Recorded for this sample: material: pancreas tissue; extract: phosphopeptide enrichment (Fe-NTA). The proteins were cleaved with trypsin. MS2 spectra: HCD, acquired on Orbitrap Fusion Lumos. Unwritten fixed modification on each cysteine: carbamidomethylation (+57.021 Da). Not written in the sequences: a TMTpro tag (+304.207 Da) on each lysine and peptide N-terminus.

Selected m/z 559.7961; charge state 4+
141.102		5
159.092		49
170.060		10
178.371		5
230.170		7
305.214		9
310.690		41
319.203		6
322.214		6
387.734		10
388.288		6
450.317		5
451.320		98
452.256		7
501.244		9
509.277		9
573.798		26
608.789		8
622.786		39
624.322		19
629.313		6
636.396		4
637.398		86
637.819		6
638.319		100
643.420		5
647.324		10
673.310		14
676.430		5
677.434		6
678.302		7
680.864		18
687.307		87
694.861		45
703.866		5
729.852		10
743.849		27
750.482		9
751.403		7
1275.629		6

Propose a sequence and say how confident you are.
RLS[Phospho]MENEELLWK
Match confidence: 99%

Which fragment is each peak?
[(159.092, "imm. W"), (305.214, "tag ion"), (310.690, "y2-NH3++"), (319.203, "y2++"), (322.214, "b3-H3PO4++"), (387.734, "b4-H3PO4++"), (451.320, "y1+"), (452.256, "b5-H3PO4++"), (501.244, "b5++"), (509.277, "b6-H3PO4++"), (573.798, "b7-H3PO4++"), (622.786, "b7++"), (637.398, "y2+"), (638.319, "b8-H3PO4++"), (643.420, "b3-H3PO4+"), (678.302, "b8-H2O++"), (687.307, "b8++"), (694.861, "b9-H3PO4++"), (743.849, "b9++"), (750.482, "y3+"), (751.403, "b10-H3PO4++"), (1275.629, "b8-H3PO4+")]

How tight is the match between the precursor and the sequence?
The error is -3.0 ppm, given a calculated m/z of 559.7978.

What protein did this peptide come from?
Microtubule-associated tumor suppressor 1 homolog (Mtus1, Q5HZI1), residues 1162 to 1173.